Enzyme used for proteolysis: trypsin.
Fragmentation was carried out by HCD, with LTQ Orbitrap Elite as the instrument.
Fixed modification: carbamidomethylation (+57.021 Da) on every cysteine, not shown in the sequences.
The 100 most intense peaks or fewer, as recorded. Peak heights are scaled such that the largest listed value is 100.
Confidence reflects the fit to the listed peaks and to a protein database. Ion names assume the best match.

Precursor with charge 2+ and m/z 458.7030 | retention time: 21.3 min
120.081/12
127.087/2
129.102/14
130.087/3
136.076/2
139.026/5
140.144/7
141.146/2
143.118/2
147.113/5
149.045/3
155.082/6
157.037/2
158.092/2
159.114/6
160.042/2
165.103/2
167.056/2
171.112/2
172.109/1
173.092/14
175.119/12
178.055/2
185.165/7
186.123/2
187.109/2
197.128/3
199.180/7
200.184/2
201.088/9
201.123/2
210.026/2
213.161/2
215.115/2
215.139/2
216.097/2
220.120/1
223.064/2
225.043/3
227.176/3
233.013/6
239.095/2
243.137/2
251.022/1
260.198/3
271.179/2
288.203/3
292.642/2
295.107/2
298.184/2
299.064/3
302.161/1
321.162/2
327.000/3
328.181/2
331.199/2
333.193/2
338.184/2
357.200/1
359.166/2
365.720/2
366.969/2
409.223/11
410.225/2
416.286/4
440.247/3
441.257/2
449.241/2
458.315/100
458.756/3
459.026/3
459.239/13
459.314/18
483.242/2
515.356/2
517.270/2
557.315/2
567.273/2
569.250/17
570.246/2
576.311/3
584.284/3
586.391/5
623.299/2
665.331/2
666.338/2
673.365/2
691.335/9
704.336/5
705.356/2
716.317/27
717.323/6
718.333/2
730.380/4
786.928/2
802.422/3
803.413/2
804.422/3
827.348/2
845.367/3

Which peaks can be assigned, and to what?
ion	m/z
y1+ +R	175.119
y2+ +Y	338.184
y3+ +A	409.223
y4+ +C	569.250
y5+ +F	716.317
y6+ +E	845.367
b2+ +AE	201.088
y1-NH3+	158.092
y2-NH3+	321.162
y6-H2O+	827.348
a2+	173.092
imm F	120.081
imm Y	136.076
y3+ 13C	410.225
y5+ 13C	717.323
y5+ 13C2	718.333

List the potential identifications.
AEFCAYR, 99%

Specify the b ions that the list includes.
b2.

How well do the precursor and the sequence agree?
A theoretical m/z of 458.7027 puts the error at +0.6 ppm.

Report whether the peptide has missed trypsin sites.
None present.

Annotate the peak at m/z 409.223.
That peak, m/z 409.223, is y3+: the last 3 residues (AYR), charge 1+.